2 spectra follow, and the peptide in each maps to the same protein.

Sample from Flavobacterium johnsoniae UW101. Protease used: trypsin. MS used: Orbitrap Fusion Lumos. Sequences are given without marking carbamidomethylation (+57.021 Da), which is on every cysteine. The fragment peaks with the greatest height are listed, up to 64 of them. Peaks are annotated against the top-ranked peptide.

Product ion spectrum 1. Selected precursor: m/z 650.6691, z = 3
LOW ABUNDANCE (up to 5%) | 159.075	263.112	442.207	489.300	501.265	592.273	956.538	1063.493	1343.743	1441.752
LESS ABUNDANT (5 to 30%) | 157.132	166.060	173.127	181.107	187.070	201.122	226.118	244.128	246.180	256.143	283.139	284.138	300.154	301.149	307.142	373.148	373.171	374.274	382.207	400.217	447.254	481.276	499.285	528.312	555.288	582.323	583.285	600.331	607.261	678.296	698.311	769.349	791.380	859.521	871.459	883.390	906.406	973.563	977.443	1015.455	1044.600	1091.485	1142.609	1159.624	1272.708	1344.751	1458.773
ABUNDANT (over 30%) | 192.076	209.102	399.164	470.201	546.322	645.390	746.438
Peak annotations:
m/z 159.075: internal-DA-CO
m/z 173.127: internal-TV-CO
m/z 181.107: a2
m/z 187.070: internal-DA
m/z 201.122: internal-TV
m/z 209.102: b2
m/z 244.128: internal-DK
m/z 246.180: y2
m/z 256.143: internal-PW-CO
m/z 284.138: internal-PW
m/z 300.154: internal-DAL
m/z 301.149: internal-GDK
m/z 373.148: internal-WDA
m/z 373.171: internal-TVGD
m/z 374.274: y3
m/z 399.164: internal-PWD
m/z 400.217: internal-ANLT
m/z 470.201: internal-PWDA
m/z 489.300: y4
m/z 528.312: y5-H2O
m/z 546.322: y5
m/z 583.285: internal-PWDAL
m/z 607.261: b5
m/z 645.390: y6
m/z 678.296: b6
m/z 698.311: internal-PWDALD
m/z 746.438: y7
m/z 791.380: b7
m/z 859.521: y8
m/z 871.459: y16++
m/z 906.406: b8
m/z 956.538: y9-NH3
m/z 973.563: y9
m/z 977.443: b9
m/z 1044.600: y10
m/z 1063.493: a10
m/z 1091.485: b10
m/z 1142.609: y11-NH3
m/z 1159.624: y11
m/z 1272.708: y12
m/z 1343.743: y13
m/z 1344.751: y13 isotope
m/z 1441.752: y14-NH3
m/z 1458.773: y14
Likeliest peptide: AHPWDALDANLTVGDKVK
Estimated confidence: 0.99

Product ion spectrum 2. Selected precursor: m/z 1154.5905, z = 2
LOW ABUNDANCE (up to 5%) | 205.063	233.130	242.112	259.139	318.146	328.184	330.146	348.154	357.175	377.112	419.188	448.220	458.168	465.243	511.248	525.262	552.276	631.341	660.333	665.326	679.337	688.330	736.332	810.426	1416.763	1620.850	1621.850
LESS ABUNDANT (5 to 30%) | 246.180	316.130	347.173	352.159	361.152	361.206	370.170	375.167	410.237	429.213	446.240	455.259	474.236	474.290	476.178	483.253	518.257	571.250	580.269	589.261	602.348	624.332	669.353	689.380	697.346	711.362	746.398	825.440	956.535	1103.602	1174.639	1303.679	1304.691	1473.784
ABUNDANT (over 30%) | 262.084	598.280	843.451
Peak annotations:
m/z 205.063: internal-GM[Oxidation]
m/z 242.112: internal-PGS
m/z 246.180: y2
m/z 262.084: b3
m/z 318.146: internal-GM[Oxidation]I
m/z 328.184: internal-IVD
m/z 347.173: a4
m/z 348.154: internal-EAF
m/z 357.175: internal-QID
m/z 361.206: y3
m/z 370.170: internal-PGSQ
m/z 375.167: b4
m/z 410.237: b5-CH4SO
m/z 419.188: internal-DVFG
m/z 446.240: a5
m/z 474.236: b5
m/z 474.290: y4
m/z 483.253: internal-PGSQI
m/z 525.262: b6-CH4SO
m/z 571.250: b6-H2O
m/z 589.261: b6
m/z 598.280: internal-PGSQID
m/z 602.348: y5
m/z 624.332: b7-CH4SO
m/z 660.333: a7
m/z 688.330: b7
m/z 689.380: y6
m/z 746.398: y7
m/z 825.440: y8-H2O
m/z 843.451: y8
m/z 956.535: y9
m/z 1103.602: y10
m/z 1174.639: y11
m/z 1303.679: y12
m/z 1304.691: y12 isotope
m/z 1416.763: y13
m/z 1473.784: y14
m/z 1620.850: y15
m/z 1621.850: y15 isotope
Likeliest peptide: GGM[Oxidation]IVDVFGIEAFLPGSQIDVK
Estimated confidence: 0.99

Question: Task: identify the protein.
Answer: 30S ribosomal protein S1 (rpsA, A5FG81).

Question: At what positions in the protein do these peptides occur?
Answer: GGMIVDVFGIEAFLPGSQIDVK (143-164), AHPWDALDANLTVGDKVK (289-306).

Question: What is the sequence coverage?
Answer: Together they cover 40 out of 591 residues (7%).